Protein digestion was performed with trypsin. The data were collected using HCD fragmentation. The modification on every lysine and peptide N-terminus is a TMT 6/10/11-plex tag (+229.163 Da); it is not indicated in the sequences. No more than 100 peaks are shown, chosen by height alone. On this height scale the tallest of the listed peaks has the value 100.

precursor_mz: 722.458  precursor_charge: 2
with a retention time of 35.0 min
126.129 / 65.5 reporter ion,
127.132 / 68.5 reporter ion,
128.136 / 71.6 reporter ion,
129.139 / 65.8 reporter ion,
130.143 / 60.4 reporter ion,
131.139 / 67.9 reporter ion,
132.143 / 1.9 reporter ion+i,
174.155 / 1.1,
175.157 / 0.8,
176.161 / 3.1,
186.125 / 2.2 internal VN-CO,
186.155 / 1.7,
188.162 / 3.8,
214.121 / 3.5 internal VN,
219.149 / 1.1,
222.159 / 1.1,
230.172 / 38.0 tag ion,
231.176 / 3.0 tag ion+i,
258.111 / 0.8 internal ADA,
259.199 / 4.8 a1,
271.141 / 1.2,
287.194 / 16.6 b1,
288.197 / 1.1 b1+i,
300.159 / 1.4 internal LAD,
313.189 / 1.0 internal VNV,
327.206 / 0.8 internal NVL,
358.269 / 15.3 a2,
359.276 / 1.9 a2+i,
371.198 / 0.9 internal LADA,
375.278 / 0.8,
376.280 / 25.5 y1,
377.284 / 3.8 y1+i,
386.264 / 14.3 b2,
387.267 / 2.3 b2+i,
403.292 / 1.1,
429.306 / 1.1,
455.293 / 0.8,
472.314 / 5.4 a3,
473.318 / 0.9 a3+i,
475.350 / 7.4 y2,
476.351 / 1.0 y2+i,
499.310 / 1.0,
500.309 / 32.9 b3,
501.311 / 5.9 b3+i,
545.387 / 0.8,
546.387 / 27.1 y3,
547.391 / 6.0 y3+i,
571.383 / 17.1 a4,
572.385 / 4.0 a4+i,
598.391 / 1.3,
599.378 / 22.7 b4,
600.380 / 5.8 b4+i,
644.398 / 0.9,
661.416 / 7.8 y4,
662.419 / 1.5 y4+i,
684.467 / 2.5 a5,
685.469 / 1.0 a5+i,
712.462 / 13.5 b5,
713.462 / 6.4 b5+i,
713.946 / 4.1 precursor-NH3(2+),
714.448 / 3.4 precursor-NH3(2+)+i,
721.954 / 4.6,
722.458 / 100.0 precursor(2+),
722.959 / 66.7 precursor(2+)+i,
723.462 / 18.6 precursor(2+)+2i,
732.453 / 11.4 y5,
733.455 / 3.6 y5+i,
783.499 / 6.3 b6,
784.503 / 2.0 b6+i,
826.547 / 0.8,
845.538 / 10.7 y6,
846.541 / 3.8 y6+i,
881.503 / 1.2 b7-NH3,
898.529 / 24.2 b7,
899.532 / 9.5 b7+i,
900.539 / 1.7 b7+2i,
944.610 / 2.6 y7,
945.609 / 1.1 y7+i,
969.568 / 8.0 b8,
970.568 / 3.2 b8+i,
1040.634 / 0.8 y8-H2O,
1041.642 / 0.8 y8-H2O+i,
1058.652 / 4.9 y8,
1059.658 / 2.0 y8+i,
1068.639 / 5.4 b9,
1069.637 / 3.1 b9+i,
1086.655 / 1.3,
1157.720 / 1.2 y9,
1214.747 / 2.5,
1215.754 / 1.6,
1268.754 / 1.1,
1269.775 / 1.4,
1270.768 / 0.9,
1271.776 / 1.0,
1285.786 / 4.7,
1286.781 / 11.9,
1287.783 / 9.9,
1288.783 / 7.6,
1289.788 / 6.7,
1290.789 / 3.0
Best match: GVNVLADAVK
Assignment confidence: very strong, 99%
Formula: C59[13C]8H116N14[15N]2O18; Theoretical neutral mass: 1442.8863 Da; Explained intensity: 93%; Backbone bonds with an ion: 9 of 9